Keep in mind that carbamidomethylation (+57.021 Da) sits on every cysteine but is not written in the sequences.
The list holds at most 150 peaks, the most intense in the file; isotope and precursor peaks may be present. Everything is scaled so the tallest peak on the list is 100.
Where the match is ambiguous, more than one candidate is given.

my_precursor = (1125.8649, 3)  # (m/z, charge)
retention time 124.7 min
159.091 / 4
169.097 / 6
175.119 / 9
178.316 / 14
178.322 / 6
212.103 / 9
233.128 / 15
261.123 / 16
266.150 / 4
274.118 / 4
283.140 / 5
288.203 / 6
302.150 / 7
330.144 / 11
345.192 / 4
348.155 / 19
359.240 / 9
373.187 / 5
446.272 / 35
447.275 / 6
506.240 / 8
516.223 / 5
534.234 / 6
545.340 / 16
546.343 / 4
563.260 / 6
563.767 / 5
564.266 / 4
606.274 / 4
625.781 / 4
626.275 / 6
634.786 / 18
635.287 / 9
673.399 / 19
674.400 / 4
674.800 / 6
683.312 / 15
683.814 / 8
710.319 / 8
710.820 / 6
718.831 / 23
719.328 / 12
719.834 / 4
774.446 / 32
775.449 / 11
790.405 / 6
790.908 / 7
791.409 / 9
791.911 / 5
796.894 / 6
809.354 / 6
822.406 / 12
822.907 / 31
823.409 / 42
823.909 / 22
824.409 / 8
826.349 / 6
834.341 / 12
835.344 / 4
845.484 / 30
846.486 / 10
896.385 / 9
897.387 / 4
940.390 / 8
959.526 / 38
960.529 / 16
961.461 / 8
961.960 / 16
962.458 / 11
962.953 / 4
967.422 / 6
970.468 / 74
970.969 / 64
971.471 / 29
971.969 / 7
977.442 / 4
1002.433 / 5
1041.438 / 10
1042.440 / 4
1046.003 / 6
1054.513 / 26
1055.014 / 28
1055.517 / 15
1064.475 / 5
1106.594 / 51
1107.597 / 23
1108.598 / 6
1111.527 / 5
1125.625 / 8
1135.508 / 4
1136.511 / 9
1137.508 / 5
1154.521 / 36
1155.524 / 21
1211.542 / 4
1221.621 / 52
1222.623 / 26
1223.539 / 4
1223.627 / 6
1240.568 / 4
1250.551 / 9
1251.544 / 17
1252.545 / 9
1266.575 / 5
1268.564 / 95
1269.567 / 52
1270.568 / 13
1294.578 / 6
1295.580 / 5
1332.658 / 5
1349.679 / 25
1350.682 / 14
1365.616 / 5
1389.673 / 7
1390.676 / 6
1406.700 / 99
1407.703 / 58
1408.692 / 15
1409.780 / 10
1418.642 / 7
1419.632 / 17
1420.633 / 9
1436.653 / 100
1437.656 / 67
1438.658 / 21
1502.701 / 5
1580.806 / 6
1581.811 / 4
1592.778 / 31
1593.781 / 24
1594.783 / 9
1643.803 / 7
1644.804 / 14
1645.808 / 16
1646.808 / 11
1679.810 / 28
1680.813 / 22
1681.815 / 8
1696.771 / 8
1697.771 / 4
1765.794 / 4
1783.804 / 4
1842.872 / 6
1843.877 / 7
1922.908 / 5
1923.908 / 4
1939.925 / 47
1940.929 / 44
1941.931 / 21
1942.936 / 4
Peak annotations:
ion	m/z
y(1)+ +R	175.119
y(2)+ +L	288.203
y(3)+ +A	359.240
y(4)+ +S	446.272
y(5)+ +V	545.340
y(6)+ +Q	673.399
y(7)+ +T	774.446
y(8)+ +A	845.484
y(9)+ +N	959.526
y(10)+ +F	1106.594
y(11)+ +D	1221.621
y(12)+ +Q	1349.679
y(13)+ +G	1406.700
y(14)+ +W	1592.778
y(14)++	796.894
y(15)+ +S	1679.810
y(16)+ +Y	1842.872
y(17)+ +P	1939.925
y(17)++	970.468
y(19)++ +PA	1054.513
y(20)++ +N	1111.527
b(3)+ +GPF	302.150
b(4)+ +A	373.187
b(9)+	826.349
b(10)+ +N	940.390
b(11)+ +T	1041.438
b(12)+ +L	1154.521
b(13)+ +N	1268.564
b(13)++	634.786
b(14)+ +P	1365.616
b(14)++	683.312
b(15)+ +A	1436.653
b(15)++	718.831
b(17)+ +PY	1696.771
b(18)+ +S	1783.804
b(22)++	1135.508
y(12)-NH3+	1332.658
y(13)-NH3+	1389.673
y(17)-NH3+	1922.908
y(17)-H2O++	961.461
y(17)-NH3++	961.960
y(19)-NH3++	1046.003
b(12)-H2O+	1136.511
b(13)-H2O+	1250.551
b(13)-NH3+	1251.544
b(13)-H2O++	625.781
b(13)-NH3++	626.275
b(14)-NH3++	674.800
b(15)-H2O+	1418.642
b(15)-NH3+	1419.632
b(15)-NH3++	710.319
b(18)-H2O+	1765.794
a(4)+	345.192
a(13)+	1240.568
PA internal	169.097
NP internal	212.103
PY-CO internal	233.128
PY internal	261.123
PAP internal	266.150
SW internal	274.118
NPA internal	283.140
PYS-H2O internal	330.144
PYS internal	348.155
PYSW internal	534.234
immonium W	159.091
y(4)+ isotope	447.275
y(5)+ isotope	546.343
b(13)++ isotope	635.287
y(6)+ isotope	674.400
b(14)++ isotope	683.814
b(15)-NH3++ isotope	710.820
b(15)++ isotope	719.328
b(15)++ 2nd isotope	719.834
y(7)+ isotope	775.449
y(8)+ isotope	846.486
y(9)+ isotope	960.529
y(17)-NH3++ isotope	962.458
y(17)-NH3++ 2nd isotope	962.953
y(17)++ isotope	970.969
y(17)++ 2nd isotope	971.471
y(17)++ 3rd isotope	971.969
b(11)+ isotope	1042.440
y(19)++ isotope	1055.014
y(19)++ 2nd isotope	1055.517
y(10)+ isotope	1107.597
y(10)+ 2nd isotope	1108.598
b(12)-H2O+ isotope	1137.508
b(12)+ isotope	1155.524
y(11)+ isotope	1222.623
y(11)+ 2nd isotope	1223.627
b(13)-NH3+ isotope	1252.545
b(13)+ isotope	1269.567
b(13)+ 2nd isotope	1270.568
y(12)+ isotope	1350.682
y(13)-NH3+ isotope	1390.676
y(13)+ isotope	1407.703
b(15)-NH3+ isotope	1420.633
b(15)+ isotope	1437.656
b(15)+ 2nd isotope	1438.658
y(14)+ isotope	1593.781
y(14)+ 2nd isotope	1594.783
y(15)+ isotope	1680.813
y(15)+ 2nd isotope	1681.815
b(17)+ isotope	1697.771
y(16)+ isotope	1843.877
y(17)-NH3+ isotope	1923.908
y(17)+ isotope	1940.929
y(17)+ 2nd isotope	1941.931
y(17)+ 3rd isotope	1942.936
Putative peptide: GPFASGGDHNTLNPAPYSWGQDFNATQVSALR - very high
Mods: none
Elemental formula: C149H215N43O48
Monoisotopic mass: 3374.5705 Da
Mass error: +0.7 ppm
Share of listed intensity explained: 84%
Cleavages seen: 25 of 31
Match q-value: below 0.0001

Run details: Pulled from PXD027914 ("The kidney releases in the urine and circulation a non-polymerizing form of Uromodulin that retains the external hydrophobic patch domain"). Proteolytic enzyme: trypsin. Fragmentation method: HCD.